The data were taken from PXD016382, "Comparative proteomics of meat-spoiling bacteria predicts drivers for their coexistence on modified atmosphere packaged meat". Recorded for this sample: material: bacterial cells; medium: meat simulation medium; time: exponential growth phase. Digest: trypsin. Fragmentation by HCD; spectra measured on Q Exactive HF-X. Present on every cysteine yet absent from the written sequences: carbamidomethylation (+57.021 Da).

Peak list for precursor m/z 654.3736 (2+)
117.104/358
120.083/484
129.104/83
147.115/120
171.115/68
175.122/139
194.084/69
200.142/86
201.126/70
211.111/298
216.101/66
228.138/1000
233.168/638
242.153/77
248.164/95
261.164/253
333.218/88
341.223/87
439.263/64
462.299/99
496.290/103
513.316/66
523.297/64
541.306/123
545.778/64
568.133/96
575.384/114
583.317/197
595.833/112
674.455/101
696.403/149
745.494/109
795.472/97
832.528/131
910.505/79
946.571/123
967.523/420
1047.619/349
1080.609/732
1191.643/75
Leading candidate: VQLGDVISYSVK - very strong
PTMs: none; Error: +14.8 ppm; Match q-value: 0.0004; Taxon: Brochothrix thermosphacta; Residues whose order the peaks leave open: V1-Q2, S8-Y9, S10-V11
Peak assignments:
y1-H2O+: 129.104
y1+: 147.115
internal-LG: 171.115
a2+: 200.142
internal-IS: 201.126
b2-NH3+: 211.111
b2+: 228.138
internal-QL: 242.153
y3+: 333.218
b3+: 341.223
y5+: 583.317
y11-H2O++: 595.833
y6+: 696.403
y7+: 795.472
y8+: 910.505
y9+: 967.523
y10+: 1080.609
y11-NH3+: 1191.643
Likely co-fragmented peptide: FLTNSAVLTITK, 2+, precursor 654.39. Ions: y2+ 248.164, b2+ 261.164, y4+ 462.299, y5+ 575.384, y6+ 674.455, y7+ 745.494, y8+ 832.528, y9+ 946.571, y10+ 1047.619